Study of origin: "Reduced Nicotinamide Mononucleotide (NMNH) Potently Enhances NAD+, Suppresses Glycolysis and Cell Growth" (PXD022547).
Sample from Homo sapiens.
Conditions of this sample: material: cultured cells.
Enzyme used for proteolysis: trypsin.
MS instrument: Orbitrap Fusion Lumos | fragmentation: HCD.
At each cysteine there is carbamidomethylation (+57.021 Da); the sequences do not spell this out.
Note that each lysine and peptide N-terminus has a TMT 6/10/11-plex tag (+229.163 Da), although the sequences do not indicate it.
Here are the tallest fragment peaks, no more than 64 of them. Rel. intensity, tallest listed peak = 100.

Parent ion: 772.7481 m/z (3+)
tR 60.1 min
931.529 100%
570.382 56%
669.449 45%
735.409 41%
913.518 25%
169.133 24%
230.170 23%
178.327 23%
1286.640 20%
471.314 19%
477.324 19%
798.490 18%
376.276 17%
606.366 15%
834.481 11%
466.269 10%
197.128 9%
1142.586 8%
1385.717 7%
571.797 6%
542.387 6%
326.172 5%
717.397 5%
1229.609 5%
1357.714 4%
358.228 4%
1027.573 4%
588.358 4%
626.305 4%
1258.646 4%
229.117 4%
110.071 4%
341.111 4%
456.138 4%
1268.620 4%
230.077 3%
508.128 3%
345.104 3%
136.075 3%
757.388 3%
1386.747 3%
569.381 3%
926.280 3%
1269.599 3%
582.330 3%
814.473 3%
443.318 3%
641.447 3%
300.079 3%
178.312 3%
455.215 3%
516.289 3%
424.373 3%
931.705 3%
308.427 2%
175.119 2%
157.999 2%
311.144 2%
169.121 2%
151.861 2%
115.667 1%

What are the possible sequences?
  GALVVEDNDSGVPVEETK	99%

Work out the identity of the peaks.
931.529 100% y(6)
570.382 56% b(4)
669.449 45% b(5)
735.409 41% y(4)
913.518 25% b(7)
169.133 24% internal-VP-28
230.170 23% cleaved tag
178.327 23% ?
1286.640 20% b(11)
471.314 19% b(3)
477.324 19% y(2)
798.490 18% b(6)
376.276 17% y(1)
606.366 15% y(3)
834.481 11% y(5)
466.269 10% y(6)(2+)
197.128 9% internal-VP
1142.586 8% b(9)
1385.717 7% b(12)
571.797 6% ?
542.387 6% a(4)
326.172 5% internal-PVE
717.397 5% y(4)-18
1229.609 5% b(10)
1357.714 4% a(12)
358.228 4% b(2)
1027.573 4% b(8)
588.358 4% y(3)-18
626.305 4% ?
1258.646 4% a(11)
229.117 4% internal-VE
110.071 4% ?
341.111 4% ?
456.138 4% ?
1268.620 4% b(11)-18
230.077 3% internal-DN
508.128 3% ?
345.104 3% internal-DND
136.075 3% ?
757.388 3% ?
1386.747 3% ?
569.381 3% ?
926.280 3% ?
1269.599 3% ?
582.330 3% ?
814.473 3% ?
443.318 3% a(3)
641.447 3% ?
300.079 3% ?
178.312 3% ?
455.215 3% internal-PVEE
516.289 3% ?
424.373 3% ?
931.705 3% ?
308.427 2% ?
175.119 2% ?
157.999 2% ?
311.144 2% ?
169.121 2% ?
151.861 2% ?
115.667 1% ?

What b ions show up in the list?
b2, b3, b4, b5, b6, b7, b8, b9, b10, b11 and b12.

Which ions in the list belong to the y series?
y1, y2, y3, y4, y5 and y6.

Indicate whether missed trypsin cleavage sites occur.
None.

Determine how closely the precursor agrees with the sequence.
The calculated m/z equals 772.7493; accordingly, the error equals -1.6 ppm.